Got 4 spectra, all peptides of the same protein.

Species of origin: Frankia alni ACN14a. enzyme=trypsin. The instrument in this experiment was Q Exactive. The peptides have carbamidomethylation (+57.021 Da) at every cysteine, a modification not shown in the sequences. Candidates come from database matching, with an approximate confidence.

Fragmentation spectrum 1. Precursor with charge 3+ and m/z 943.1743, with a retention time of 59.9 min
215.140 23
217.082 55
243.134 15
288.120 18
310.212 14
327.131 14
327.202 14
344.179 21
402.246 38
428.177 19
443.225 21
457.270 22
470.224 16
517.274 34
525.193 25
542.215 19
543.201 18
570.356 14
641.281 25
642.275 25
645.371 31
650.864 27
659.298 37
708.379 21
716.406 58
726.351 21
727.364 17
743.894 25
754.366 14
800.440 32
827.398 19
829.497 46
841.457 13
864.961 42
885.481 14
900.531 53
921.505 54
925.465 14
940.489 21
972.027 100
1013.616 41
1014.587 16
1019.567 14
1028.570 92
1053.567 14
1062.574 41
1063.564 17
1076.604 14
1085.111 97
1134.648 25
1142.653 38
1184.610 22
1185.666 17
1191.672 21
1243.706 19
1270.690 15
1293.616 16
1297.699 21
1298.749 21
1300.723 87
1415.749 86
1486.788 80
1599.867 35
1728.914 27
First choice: TDAGTNVLLTLELADGTELALAKDVQR
Confidence: very strong
Peak annotations:
215.140 23 int LT
217.082 55 b2
243.134 15 int LE
288.120 18 b3
310.212 14 n/a
327.131 14 b4-H2O
327.202 14 int NVL
344.179 21 n/a
402.246 38 y3
428.177 19 b5-H2O
443.225 21 n/a
457.270 22 n/a
470.224 16 n/a
517.274 34 y4
525.193 25 n/a
542.215 19 n/a
543.201 18 b6-NH3
570.356 14 n/a
641.281 25 n/a
642.275 25 b7-NH3
645.371 31 y5
650.864 27 y12++
659.298 37 b7
708.379 21 y13++
716.406 58 y6
726.351 21 n/a
727.364 17 n/a
743.894 25 y14++
754.366 14 n/a
800.440 32 y15++
827.398 19 n/a
829.497 46 y7
841.457 13 n/a
864.961 42 y16++
885.481 14 n/a
900.531 53 y8
921.505 54 y17++
925.465 14 n/a
940.489 21 n/a
972.027 100 y18++
1013.616 41 y9
1014.587 16 n/a
1019.567 14 y19-H2O++
1028.570 92 y19++
1053.567 14 n/a
1062.574 41 n/a
1063.564 17 n/a
1076.604 14 y20-NH3++
1085.111 97 y20++
1134.648 25 y21++
1142.653 38 y10
1184.610 22 n/a
1185.666 17 n/a
1191.672 21 y22++
1243.706 19 y11
1270.690 15 y24++
1293.616 16 n/a
1297.699 21 y25-NH3++
1298.749 21 n/a
1300.723 87 y12
1415.749 86 y13
1486.788 80 y14
1599.867 35 y15
1728.914 27 y16

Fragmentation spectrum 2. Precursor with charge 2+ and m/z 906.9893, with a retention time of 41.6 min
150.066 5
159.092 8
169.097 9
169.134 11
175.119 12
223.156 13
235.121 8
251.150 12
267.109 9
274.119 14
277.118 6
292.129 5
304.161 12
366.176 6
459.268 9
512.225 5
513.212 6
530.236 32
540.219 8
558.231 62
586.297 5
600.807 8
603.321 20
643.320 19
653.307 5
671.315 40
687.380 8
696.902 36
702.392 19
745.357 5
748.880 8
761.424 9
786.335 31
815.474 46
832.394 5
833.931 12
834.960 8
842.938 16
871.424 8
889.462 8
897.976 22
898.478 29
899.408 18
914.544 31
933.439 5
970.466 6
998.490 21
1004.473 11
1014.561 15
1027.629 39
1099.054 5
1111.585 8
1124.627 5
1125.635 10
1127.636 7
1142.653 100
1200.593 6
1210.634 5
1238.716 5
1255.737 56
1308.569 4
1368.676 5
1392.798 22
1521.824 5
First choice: GSFEHIDLVLVNRGEK
Confidence: strong
Peak annotations:
150.066 5 n/a
159.092 8 n/a
169.097 9 n/a
169.134 11 n/a
175.119 12 n/a
223.156 13 int HI-CO
235.121 8 n/a
251.150 12 int HI
267.109 9 int EH
274.119 14 b3-H2O
277.118 6 int FE
292.129 5 b3
304.161 12 n/a
366.176 6 int HID
459.268 9 n/a
512.225 5 n/a
513.212 6 n/a
530.236 32 a5
540.219 8 b5-H2O
558.231 62 b5
586.297 5 y5-NH3
600.807 8 n/a
603.321 20 y5
643.320 19 a6
653.307 5 b6-H2O
671.315 40 b6
687.380 8 n/a
696.902 36 y12++
702.392 19 y6
745.357 5 n/a
748.880 8 n/a
761.424 9 y13++
786.335 31 b7
815.474 46 y7
832.394 5 n/a
833.931 12 b15++
834.960 8 y14++
842.938 16 n/a
871.424 8 n/a
889.462 8 n/a
897.976 22 p-H2O++
898.478 29 p-NH3++
899.408 18 n/a
914.544 31 y8
933.439 5 n/a
970.466 6 n/a
998.490 21 b9
1004.473 11 n/a
1014.561 15 n/a
1027.629 39 y9
1099.054 5 n/a
1111.585 8 b10
1124.627 5 n/a
1125.635 10 y10-NH3
1127.636 7 n/a
1142.653 100 y10
1200.593 6 n/a
1210.634 5 b11
1238.716 5 y11-NH3
1255.737 56 y11
1308.569 4 n/a
1368.676 5 n/a
1392.798 22 y12
1521.824 5 y13

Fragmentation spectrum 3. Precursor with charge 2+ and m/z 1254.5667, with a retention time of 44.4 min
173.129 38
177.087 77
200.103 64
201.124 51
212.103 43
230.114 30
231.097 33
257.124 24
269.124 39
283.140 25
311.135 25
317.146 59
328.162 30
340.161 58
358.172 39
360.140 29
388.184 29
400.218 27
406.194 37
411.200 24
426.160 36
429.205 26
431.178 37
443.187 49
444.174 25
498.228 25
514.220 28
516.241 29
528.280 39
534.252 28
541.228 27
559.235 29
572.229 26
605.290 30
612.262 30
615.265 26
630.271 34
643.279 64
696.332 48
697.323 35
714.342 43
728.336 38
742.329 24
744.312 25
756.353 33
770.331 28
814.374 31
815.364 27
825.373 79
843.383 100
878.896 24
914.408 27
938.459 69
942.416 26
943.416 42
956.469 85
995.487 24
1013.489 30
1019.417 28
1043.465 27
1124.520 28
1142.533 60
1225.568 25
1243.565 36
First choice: TVAQQDAELGETTEATEEAGAASASA
Confidence: very strong
Peak annotations:
173.129 38 a2
177.087 77 y2
200.103 64 int AQ
201.124 51 b2
212.103 43 n/a
230.114 30 y3-H2O
231.097 33 int ET
257.124 24 int QQ
269.124 39 n/a
283.140 25 n/a
311.135 25 n/a
317.146 59 y4-H2O
328.162 30 int AQQ
340.161 58 n/a
358.172 39 n/a
360.140 29 int TEE
388.184 29 y5-H2O
400.218 27 b4
406.194 37 y5
411.200 24 n/a
426.160 36 n/a
429.205 26 n/a
431.178 37 int EATE
443.187 49 int AQQD
444.174 25 int QDAE
498.228 25 n/a
514.220 28 n/a
516.241 29 y7-H2O
528.280 39 b5
534.252 28 y7
541.228 27 n/a
559.235 29 n/a
572.229 26 n/a
605.290 30 y8
612.262 30 n/a
615.265 26 n/a
630.271 34 n/a
643.279 64 n/a
696.332 48 b7-H2O
697.323 35 b7-NH3
714.342 43 b7
728.336 38 n/a
742.329 24 n/a
744.312 25 n/a
756.353 33 n/a
770.331 28 n/a
814.374 31 n/a
815.364 27 n/a
825.373 79 b8-H2O
843.383 100 b8
878.896 24 n/a
914.408 27 n/a
938.459 69 b9-H2O
942.416 26 n/a
943.416 42 n/a
956.469 85 b9
995.487 24 b10-H2O
1013.489 30 b10
1019.417 28 n/a
1043.465 27 n/a
1124.520 28 b11-H2O
1142.533 60 b11
1225.568 25 b12-H2O
1243.565 36 n/a

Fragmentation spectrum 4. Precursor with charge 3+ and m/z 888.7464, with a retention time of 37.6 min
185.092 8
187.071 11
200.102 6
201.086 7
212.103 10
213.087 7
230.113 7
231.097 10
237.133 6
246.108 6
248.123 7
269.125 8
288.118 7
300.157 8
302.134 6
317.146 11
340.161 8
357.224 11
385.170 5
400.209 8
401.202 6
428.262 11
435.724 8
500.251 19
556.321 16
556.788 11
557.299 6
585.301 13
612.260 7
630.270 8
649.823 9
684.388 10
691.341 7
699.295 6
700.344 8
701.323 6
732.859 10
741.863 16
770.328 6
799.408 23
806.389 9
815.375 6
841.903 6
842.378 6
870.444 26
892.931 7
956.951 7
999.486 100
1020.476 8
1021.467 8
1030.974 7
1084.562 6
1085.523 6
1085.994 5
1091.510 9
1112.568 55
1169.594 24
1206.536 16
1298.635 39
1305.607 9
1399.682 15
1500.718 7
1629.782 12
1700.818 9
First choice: RTVAQQDAELGETTEATEEAGAASASA
Confidence: very strong
Peak annotations:
185.092 8 n/a
187.071 11 int DA
200.102 6 int AQ
201.086 7 int AE
212.103 10 n/a
213.087 7 int ET-H2O
230.113 7 y3-H2O
231.097 10 int ET
237.133 6 n/a
246.108 6 int SAS
248.123 7 y3
269.125 8 n/a
288.118 7 int GET
300.157 8 int ELG
302.134 6 int TEA
317.146 11 y4-H2O
340.161 8 n/a
357.224 11 b3
385.170 5 n/a
400.209 8 b7++
401.202 6 int LGET
428.262 11 b4
435.724 8 b8++
500.251 19 b9++
556.321 16 b5
556.788 11 b10++
557.299 6 n/a
585.301 13 b11++
612.260 7 n/a
630.270 8 n/a
649.823 9 b12++
684.388 10 b6
691.341 7 b13-H2O++
699.295 6 n/a
700.344 8 b13++
701.323 6 n/a
732.859 10 n/a
741.863 16 b14-H2O++
770.328 6 n/a
799.408 23 b7
806.389 9 b15-H2O++
815.375 6 n/a
841.903 6 b16-H2O++
842.378 6 n/a
870.444 26 b8
892.931 7 b17-NH3++
956.951 7 b18-H2O++
999.486 100 b9
1020.476 8 n/a
1021.467 8 b19-H2O++
1030.974 7 n/a
1084.562 6 n/a
1085.523 6 n/a
1085.994 5 b21-NH3++
1091.510 9 n/a
1112.568 55 b10
1169.594 24 b11
1206.536 16 n/a
1298.635 39 b12
1305.607 9 n/a
1399.682 15 b13
1500.718 7 b14
1629.782 12 b15
1700.818 9 b16
Likely co-fragmented peptide: TGWQVDAGTEDWKER, 2+, precursor 889.41. Ions: b8 815.375, y8 1020.476, y9 1091.510, y10 1206.536, y11 1305.607

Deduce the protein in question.
Large ribosomal subunit protein bL25 (rplY, Q0RCD5).

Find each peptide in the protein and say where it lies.
TDAGTNVLLTLELADGTELALAKDVQR (67-93), GSFEHIDLVLVNRGEK (98-113), RTVAQQDAELGETTEATEEAGAASASA (193-219), TVAQQDAELGETTEATEEAGAASASA (194-219).

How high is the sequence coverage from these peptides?
32% (70 of 219 residues).